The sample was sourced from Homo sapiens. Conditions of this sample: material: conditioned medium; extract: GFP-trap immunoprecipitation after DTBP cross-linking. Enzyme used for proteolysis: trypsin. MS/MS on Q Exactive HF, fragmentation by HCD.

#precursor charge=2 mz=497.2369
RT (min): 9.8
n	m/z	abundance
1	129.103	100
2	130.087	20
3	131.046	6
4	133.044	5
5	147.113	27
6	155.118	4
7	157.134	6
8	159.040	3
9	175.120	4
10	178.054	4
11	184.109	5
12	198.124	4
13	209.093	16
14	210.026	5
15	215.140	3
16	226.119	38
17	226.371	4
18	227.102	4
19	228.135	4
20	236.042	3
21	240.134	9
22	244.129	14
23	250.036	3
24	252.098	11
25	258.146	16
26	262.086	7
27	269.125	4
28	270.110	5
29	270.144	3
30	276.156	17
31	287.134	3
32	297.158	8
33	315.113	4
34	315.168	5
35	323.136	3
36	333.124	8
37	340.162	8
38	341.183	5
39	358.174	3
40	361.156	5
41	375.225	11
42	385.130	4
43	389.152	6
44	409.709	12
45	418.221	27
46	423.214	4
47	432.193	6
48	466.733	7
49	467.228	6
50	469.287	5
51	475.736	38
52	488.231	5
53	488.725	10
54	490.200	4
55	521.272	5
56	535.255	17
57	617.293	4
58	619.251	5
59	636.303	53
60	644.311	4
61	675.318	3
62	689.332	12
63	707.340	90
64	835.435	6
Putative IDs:
1. [Carbamyl]-DKATC[Carbamidomethyl]VEK: 0.90
Theoretical neutral mass: 992.4597 Da; Precursor error: -0.5 ppm; Share of listed intensity explained: 67%; Bonds covered: 7 of 7; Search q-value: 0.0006; Species: Bos taurus; Residues the ladder does not order: none
Assignments: y(1)-H2O 129.10; y(6) 707.34; y(5) 636.30; y(1) 147.11; y(7)²⁺ 418.22; y(1)-NH3 130.09; y(4) 535.26; y(2) 276.16; y(2)-H2O 258.15; y(6)-H2O 689.33; y(7)-NH3²⁺ 409.71; y(3) 375.23; p-NH3²⁺ 488.73; b(3)-H2O 340.16; internal ATC[Carbamidomethyl] 333.12; internal TC[Carbamidomethyl] 262.09; internal C[Carbamidomethyl]VE 389.15; internal ATC[Carbamidomethyl]V 432.19; y(7) 835.44; a(1) 131.05; p-H2O²⁺ 488.23; internal TC[Carbamidomethyl]V 361.16; b(5) 619.25; b(2)-NH3 270.11; C(cam) immonium 133.04; internal ATC[Carbamidomethyl]-H2O 315.11; b(2)-H2O 269.13; internal TC[Carbamidomethyl]VE 490.20; b(1) 159.04; b(3) 358.17; b(2) 287.13